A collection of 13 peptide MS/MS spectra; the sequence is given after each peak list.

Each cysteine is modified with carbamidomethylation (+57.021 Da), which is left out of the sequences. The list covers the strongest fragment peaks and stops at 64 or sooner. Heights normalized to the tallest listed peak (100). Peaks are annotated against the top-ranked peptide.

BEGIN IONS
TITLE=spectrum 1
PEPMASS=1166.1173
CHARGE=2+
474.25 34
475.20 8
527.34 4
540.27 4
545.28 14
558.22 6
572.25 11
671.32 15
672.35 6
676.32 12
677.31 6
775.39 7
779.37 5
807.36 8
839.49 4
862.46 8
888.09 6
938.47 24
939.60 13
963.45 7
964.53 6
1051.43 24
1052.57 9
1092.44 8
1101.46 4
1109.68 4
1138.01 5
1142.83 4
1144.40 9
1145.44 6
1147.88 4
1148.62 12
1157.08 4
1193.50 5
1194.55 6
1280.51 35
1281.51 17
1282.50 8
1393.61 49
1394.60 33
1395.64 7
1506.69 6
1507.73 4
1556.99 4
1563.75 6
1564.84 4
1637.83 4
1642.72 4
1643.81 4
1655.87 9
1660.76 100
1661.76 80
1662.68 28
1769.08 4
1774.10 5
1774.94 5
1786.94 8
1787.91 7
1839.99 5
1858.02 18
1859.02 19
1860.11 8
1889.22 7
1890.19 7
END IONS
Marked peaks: y4 at 474.25 | y4 M+1 at 475.20 | y5-H2O at 527.34 | b5-H2O at 540.27 | y5 at 545.28 | b5 at 558.22 | b6 at 671.32 | b6 M+1 at 672.35 | y6 at 676.32 | y6 M+1 at 677.31 | y7 at 775.39 | b8-H2O at 807.36 | y8 at 862.46 | b9 at 938.47 | b9 M+1 at 939.60 | y9 at 963.45 | y9 M+1 at 964.53 | b10 or y20^2 at 1051.43 | y10 at 1092.44 | precursor-H2O^2 at 1157.08 | y11 at 1193.50 | y12 at 1280.51 | y12 M+1 at 1281.51 | y13 at 1393.61 | y13 M+1 at 1394.60 | y14 at 1506.69 | y14 M+1 at 1507.73 | y15 at 1563.75 | y15 M+1 at 1564.84 | b16-H2O at 1637.83 | y16-H2O at 1642.72 | b16 at 1655.87 | y16 at 1660.76 | y16 M+1 at 1661.76 | b17 at 1786.94 | b17 M+1 at 1787.91 | b18-H2O at 1839.99 | b18 at 1858.02 | b18 M+1 at 1859.02
Top candidate: MVLVDLPGIISTETSVMAPETK (0.99)
Molecular formula: C102H175N23O34S2 | Share of listed intensity explained: 78% | Bonds covered: 14 of 21 | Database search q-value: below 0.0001

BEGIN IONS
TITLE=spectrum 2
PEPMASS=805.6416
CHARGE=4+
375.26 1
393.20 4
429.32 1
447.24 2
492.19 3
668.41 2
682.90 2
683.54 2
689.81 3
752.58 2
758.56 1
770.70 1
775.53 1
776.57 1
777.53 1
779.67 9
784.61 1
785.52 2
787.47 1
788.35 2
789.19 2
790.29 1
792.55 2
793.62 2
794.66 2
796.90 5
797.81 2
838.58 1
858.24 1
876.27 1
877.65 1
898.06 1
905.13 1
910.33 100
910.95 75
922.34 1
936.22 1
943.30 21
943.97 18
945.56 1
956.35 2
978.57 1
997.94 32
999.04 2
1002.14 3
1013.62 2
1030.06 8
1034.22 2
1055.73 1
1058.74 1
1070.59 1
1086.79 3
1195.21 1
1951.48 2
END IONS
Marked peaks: b3 at 393.20 | b4 at 492.19 | b13-NH3^2 at 779.67 | y23^3 at 910.33 | y24^3 at 943.30 | b24^3 at 943.97 | y16^2 at 956.35 | y25^3 at 997.94
Top candidate: DNYVPEISYIDQHDIIEVDPDTKEMLK (0.90)
Molecular formula: C142H219N33O50S | Share of listed intensity explained: 55% | Bonds covered: 5 of 26 | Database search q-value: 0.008

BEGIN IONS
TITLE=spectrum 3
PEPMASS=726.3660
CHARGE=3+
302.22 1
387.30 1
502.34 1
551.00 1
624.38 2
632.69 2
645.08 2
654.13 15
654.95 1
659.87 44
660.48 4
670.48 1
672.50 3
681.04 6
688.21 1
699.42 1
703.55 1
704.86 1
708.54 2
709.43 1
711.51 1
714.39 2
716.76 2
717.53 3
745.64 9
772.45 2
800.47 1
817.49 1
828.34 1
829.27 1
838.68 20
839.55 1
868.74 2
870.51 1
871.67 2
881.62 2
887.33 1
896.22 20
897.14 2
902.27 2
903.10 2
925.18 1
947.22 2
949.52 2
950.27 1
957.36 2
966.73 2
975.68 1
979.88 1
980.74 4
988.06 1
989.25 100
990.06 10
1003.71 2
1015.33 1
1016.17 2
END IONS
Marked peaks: y15^3 at 659.87 | y12^2 at 745.64 | y13^2 at 838.68 | y14^2 at 896.22 | y15^2 at 989.25
Top candidate: TVWDWELM[Oxidation]NSVKPIWTR (0.99)
Molecular formula: C101H149N25O27S | Share of listed intensity explained: 64% | Bonds covered: 4 of 16 | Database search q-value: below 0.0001

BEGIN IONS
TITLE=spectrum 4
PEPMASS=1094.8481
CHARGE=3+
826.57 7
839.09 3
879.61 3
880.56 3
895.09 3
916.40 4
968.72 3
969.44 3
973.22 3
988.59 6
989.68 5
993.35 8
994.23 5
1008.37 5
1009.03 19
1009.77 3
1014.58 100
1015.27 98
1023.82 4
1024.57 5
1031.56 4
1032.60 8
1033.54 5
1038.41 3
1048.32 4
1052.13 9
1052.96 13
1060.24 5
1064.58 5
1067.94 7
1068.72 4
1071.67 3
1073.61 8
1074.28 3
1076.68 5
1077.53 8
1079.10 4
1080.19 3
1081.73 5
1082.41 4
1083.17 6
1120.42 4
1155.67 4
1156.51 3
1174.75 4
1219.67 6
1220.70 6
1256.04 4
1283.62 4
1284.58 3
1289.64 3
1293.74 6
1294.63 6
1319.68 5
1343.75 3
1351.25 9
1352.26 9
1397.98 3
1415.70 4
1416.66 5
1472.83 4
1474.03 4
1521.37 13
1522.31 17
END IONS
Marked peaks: y27^3 at 1014.58 | y19^2 at 1032.60 | y28^3 at 1052.13 | b11 at 1219.67 | y12 at 1283.62 | y12 M+1 at 1284.58 | y24^2 at 1351.25 | y27^2 at 1521.37
Top candidate: AGLPNEDM[Oxidation]EFVQFHPTGIYGAGCLITEGSR (0.90)
Molecular formula: C143H216N38O47S2 | Share of listed intensity explained: 28% | Bonds covered: 5 of 29 | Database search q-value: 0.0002

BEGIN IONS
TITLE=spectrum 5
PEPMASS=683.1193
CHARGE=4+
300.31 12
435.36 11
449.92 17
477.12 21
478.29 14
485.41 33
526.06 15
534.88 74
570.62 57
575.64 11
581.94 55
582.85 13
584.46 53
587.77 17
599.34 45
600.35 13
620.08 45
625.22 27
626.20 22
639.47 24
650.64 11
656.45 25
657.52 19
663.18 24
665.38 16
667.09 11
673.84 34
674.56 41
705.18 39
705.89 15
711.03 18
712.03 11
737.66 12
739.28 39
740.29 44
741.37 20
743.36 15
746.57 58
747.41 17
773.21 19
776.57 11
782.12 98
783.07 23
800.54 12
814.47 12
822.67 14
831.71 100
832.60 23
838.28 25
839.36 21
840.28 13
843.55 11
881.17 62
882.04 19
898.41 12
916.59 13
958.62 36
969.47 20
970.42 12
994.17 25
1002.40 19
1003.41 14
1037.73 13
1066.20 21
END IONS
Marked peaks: y6^2 at 300.31 | b8^2 at 449.92 | b9^2 at 485.41 | b10^2 at 534.88 | b11^2 at 584.46 | y6 at 599.34 | y6 M+1 at 600.35 | b12^2 at 620.08 | y7 at 656.45 | y8 at 743.36 | y15^2 at 746.57 | y16^2 at 782.12 | y9 at 814.47 | y17^2 at 831.71 | y18^2 at 881.17 | b8 at 898.41 | y19^2 at 916.59 | b18^2 at 958.62 | b9 at 969.47 | b9 M+1 at 970.42 | b19^2 at 994.17 | b20^2 at 1037.73 | b21^2 at 1066.20
Top candidate: VTNKEINVAVVANPSHLEASGPVAQGK (0.90)
Molecular formula: C118H197N35O39 | Share of listed intensity explained: 48% | Bonds covered: 9 of 26 | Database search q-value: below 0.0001

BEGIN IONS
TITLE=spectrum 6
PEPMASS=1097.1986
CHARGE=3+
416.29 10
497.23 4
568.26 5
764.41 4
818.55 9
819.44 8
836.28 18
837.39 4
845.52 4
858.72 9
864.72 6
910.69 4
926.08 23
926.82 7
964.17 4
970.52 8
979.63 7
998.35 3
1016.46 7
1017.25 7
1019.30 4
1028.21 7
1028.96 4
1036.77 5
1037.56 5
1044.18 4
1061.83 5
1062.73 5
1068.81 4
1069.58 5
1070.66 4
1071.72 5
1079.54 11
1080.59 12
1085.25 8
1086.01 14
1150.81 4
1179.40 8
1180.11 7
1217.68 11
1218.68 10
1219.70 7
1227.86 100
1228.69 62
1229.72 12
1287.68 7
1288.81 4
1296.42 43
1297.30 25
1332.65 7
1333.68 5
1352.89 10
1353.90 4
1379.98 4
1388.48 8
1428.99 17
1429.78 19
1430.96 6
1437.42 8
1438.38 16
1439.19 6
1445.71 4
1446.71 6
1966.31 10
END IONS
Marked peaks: y4 at 416.29 | b5-H2O at 497.23 | b6-H2O at 568.26 | b8 at 836.28 | b8 M+1 at 837.39 | y23^3 at 864.72 | y16^2 at 910.69 | y25^3 at 926.08 | b18-H2O^2 at 970.52 | b18^2 at 979.63 | y28^3 at 1016.46 | b19-H2O^2 at 1028.21 | y20^2 at 1150.81 | y21^2 at 1179.40 | y11 at 1217.68 | y11 M+1 at 1218.68 | y22^2 at 1227.86 | y23^2 at 1296.42 | y12 at 1332.65 | y12 M+1 at 1333.68 | y24^2 at 1352.89 | y25^2 at 1388.48 | y13-H2O at 1429.78 | y13-H2O M+1 at 1430.96 | y26^2 at 1445.71
Top candidate: ENGVDAIHPGYGFLSERDDFAQQVLDAGIR (0.90)
Molecular formula: C144H217N41O48 | Share of listed intensity explained: 49% | Bonds covered: 12 of 29 | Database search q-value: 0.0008

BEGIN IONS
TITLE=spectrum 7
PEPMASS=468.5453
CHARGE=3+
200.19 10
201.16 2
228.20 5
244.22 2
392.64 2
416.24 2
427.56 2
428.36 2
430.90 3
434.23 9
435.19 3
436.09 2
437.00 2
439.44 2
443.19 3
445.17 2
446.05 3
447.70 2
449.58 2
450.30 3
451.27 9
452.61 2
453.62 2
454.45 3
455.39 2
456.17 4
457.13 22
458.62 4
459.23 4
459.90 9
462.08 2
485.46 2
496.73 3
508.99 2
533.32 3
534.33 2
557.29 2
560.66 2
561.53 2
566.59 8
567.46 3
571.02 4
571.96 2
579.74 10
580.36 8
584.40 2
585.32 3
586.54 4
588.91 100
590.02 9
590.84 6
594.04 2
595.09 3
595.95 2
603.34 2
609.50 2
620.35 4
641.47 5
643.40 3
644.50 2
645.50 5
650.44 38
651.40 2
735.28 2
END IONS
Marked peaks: a2 or y2-H2O at 200.19 | b2 at 228.20 | y4 at 434.23 | y4 M+1 at 435.19 | y5 at 533.32 | y11-H2O^2 at 579.74 | y11^2 at 588.91 | y6 at 620.35 | y12^2 at 645.50
Top candidate: NICHGSDSVESAK (0.99)
Molecular formula: C55H90N18O23S | Share of listed intensity explained: 40% | Bonds covered: 5 of 12 | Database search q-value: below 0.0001

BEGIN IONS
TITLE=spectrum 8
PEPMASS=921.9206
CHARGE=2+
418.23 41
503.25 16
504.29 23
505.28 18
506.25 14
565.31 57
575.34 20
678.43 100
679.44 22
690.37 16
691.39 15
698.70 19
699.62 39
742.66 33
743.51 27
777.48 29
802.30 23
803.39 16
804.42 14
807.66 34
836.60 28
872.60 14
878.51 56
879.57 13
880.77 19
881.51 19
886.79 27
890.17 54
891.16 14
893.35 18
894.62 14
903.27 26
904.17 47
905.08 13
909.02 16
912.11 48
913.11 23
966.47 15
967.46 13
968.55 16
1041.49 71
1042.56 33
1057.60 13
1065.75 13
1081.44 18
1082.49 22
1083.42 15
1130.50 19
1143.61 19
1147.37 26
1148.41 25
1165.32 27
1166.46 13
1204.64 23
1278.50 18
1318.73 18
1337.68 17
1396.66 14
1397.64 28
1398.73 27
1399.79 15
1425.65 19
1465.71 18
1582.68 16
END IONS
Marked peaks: y4 at 418.23 | y5 at 565.31 | y6 at 678.43 | y6 M+1 at 679.44 | y7 at 777.48 | b6 at 802.30 | b6 M+1 at 803.39 | y8 at 878.51 | y8 M+1 at 879.57 | y9 at 1041.49 | y9 M+1 at 1042.56 | b9-H2O at 1147.37 | b9 at 1165.32 | b9 M+1 at 1166.46 | y10 at 1204.64 | b10 at 1278.50 | y11 at 1318.73 | a11 at 1397.64 | b11 at 1425.65 | y12 at 1465.71
Top candidate: M[Oxidation]TEM[Oxidation]NYYTVLFGVSR (0.99)
Molecular formula: C81H123N19O26S2 | Share of listed intensity explained: 41% | Bonds covered: 9 of 14 | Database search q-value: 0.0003

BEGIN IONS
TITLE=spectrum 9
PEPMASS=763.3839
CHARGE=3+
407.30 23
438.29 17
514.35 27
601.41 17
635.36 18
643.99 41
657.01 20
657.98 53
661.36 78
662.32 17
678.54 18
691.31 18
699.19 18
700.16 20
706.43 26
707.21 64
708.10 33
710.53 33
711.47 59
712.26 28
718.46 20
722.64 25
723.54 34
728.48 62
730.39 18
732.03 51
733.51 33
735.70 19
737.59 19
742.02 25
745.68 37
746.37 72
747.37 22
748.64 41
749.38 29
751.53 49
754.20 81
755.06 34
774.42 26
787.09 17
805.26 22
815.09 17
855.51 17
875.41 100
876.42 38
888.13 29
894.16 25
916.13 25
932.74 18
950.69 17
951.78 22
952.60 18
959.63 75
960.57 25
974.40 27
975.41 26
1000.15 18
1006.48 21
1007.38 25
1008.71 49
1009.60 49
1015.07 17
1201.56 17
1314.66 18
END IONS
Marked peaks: y7^2 or y11-H2O^3 at 438.29 | y4 at 514.35 | b11^2 at 601.41 | y11-H2O^2 at 657.01 | b12^2 at 657.98 | y5 at 661.36 | y5 M+1 at 662.32 | b13^2 at 707.21 | y12^2 at 722.64 | y6 at 774.42 | y13^2 at 787.09 | y7 at 875.41 | y7 M+1 at 876.42 | b16^2 at 888.13 | y15^2 at 916.13 | y16^2 at 959.63 | y8 at 974.40 | b18-H2O^2 at 1000.15 | b11 at 1201.56 | b12 at 1314.66
Top candidate: AGELSEEEIDKIVTIM[Oxidation]QNPR (0.99)
Molecular formula: C96H162N26O36S | Share of listed intensity explained: 34% | Bonds covered: 10 of 19 | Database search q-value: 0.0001

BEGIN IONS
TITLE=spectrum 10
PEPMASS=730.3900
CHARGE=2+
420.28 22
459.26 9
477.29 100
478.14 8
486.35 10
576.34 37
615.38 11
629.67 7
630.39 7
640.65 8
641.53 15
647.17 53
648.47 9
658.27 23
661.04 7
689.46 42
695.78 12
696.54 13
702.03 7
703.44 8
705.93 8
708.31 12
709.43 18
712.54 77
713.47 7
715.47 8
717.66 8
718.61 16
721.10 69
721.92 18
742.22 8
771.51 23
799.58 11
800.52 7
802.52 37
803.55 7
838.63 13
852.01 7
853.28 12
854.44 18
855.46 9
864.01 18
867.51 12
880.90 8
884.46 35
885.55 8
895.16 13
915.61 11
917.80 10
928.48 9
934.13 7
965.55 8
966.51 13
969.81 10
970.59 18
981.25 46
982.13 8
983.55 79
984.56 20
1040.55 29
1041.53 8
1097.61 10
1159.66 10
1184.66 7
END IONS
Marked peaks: y4 at 420.28 | y5-H2O at 459.26 | y5 at 477.29 | y5 M+1 at 478.14 | y6 at 576.34 | a6 at 630.39 | b6 at 658.27 | y7 at 689.46 | precursor-H2O^2 at 721.10 | b7 at 771.51 | y8 at 802.52 | y8 M+1 at 803.55 | b8-NH3 at 867.51 | b8 at 884.46 | b8 M+1 at 885.55 | y9 at 915.61 | b9-H2O at 965.55 | b9-NH3 at 966.51 | b9 at 983.55 | b9 M+1 at 984.56 | b10 at 1040.55 | b10 M+1 at 1041.53 | b11 at 1097.61 | y11 at 1159.66 | b12 at 1184.66
Top candidate: SNVDEIILVGGSTR (0.99)
Molecular formula: C61H106N18O23 | Share of listed intensity explained: 53% | Bonds covered: 9 of 13 | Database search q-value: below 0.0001

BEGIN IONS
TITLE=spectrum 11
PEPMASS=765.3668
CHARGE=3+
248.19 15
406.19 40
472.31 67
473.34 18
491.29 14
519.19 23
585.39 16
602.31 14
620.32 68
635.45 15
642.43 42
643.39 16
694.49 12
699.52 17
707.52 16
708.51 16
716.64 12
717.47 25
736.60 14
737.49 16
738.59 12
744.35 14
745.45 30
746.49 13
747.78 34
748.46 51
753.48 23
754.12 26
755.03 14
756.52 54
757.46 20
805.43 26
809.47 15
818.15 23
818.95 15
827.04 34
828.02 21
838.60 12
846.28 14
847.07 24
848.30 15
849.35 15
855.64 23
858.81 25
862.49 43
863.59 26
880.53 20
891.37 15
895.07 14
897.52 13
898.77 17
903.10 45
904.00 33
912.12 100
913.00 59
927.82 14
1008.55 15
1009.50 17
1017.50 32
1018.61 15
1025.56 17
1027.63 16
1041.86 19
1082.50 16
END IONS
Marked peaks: y4 at 472.31 | y4 M+1 at 473.34 | y5 at 585.39 | b13^2 at 635.45 | y6 at 642.43 | y6 M+1 at 643.39 | y13^2 at 699.52 | y21^3 or b14^2 at 716.64 | b15^2 at 745.45 | y7 at 805.43 | b16^2 or y16^2 at 827.04 | y17^2 or b17^2 at 855.64 | y8 at 862.49 | y8 M+1 at 863.59 | b9 at 897.52 | b18-H2O^2 at 903.10 | b18^2 at 912.12 | y9 at 1025.56 | y10 at 1082.50
Top candidate: FAHDNGPASLMAGYGYGLPLSR (0.90)
Molecular formula: C103H152N28O30S | Share of listed intensity explained: 37% | Bonds covered: 8 of 21 | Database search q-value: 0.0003

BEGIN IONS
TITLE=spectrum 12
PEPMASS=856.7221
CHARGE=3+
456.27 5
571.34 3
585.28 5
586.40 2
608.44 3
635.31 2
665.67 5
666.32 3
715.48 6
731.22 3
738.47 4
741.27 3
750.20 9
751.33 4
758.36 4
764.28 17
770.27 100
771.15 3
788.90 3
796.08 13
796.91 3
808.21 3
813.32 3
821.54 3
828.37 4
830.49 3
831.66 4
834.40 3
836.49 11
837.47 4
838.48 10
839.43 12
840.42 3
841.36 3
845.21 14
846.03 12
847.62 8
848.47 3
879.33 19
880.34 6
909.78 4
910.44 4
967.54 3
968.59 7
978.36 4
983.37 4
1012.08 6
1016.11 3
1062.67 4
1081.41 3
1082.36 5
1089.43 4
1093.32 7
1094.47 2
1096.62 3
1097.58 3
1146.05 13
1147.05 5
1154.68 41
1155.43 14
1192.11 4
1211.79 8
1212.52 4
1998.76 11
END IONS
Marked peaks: y5 at 635.31 | b13^2 at 738.47 | y6 at 750.20 | y6 M+1 at 751.33 | y20-H2O^3 or y20-NH3^3 at 764.28 | y20^3 at 770.27 | b14^2 at 796.08 | b8-H2O at 813.32 | b15-H2O^2 at 836.49 | b15^2 at 845.21 | y7 at 879.33 | y7 M+1 at 880.34 | b16^2 at 909.78 | b17^2 at 967.54 | y16^2 at 968.59 | y8 at 978.36 | y17^2 at 1012.08 | y18^2 at 1062.67 | y9 at 1093.32 | y9 M+1 at 1094.47 | b19^2 at 1096.62 | b20^2 at 1146.05 | y20^2 at 1154.68 | b21^2 at 1211.79
Top candidate: FLPSTSPTKEEEEDVEDEEVMK (0.99)
Molecular formula: C109H170N24O45S | Share of listed intensity explained: 62% | Bonds covered: 12 of 21 | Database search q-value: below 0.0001

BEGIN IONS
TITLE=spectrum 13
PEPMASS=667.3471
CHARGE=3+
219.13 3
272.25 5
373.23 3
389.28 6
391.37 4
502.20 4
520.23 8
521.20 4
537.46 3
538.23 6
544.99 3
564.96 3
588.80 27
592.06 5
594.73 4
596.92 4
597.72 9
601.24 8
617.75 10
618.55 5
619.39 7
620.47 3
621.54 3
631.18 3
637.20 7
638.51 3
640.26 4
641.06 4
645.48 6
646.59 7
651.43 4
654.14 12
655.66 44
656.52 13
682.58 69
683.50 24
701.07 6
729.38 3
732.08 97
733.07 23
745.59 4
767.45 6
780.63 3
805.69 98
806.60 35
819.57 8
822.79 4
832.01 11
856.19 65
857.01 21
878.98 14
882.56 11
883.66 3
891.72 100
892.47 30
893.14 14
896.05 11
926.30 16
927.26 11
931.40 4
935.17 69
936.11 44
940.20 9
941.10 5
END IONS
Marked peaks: b2 at 219.13 | b4-H2O at 373.23 | b5-H2O at 520.23 | b5 at 538.23 | y10^2 at 596.92 | b6 at 637.20 | y11^2 at 654.14 | y12^2 at 682.58 | y13^2 at 732.08 | y14^2 at 805.69 | y15^2 at 856.19 | y16-H2O^2 at 882.56 | y16^2 at 891.72 | y17^2 at 935.17
Top candidate: MSATFVGNSTAIQELFKR (0.90)
Molecular formula: C88H142N24O27S | Share of listed intensity explained: 52% | Bonds covered: 8 of 17 | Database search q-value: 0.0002

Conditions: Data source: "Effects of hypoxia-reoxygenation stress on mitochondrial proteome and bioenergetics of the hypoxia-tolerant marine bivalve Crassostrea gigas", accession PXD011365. The specimen is from Magallana gigas. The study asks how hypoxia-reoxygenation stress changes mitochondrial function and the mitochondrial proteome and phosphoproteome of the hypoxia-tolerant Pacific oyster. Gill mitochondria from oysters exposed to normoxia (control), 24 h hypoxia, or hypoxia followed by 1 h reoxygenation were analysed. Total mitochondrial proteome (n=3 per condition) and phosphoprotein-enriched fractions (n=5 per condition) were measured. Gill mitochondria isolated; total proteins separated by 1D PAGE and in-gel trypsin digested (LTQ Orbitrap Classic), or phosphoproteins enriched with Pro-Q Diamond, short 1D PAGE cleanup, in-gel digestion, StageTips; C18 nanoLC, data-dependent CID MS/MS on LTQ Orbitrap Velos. Proteins were cut into peptides with trypsin. Expect fragment mass errors of up to 0.5 m/z.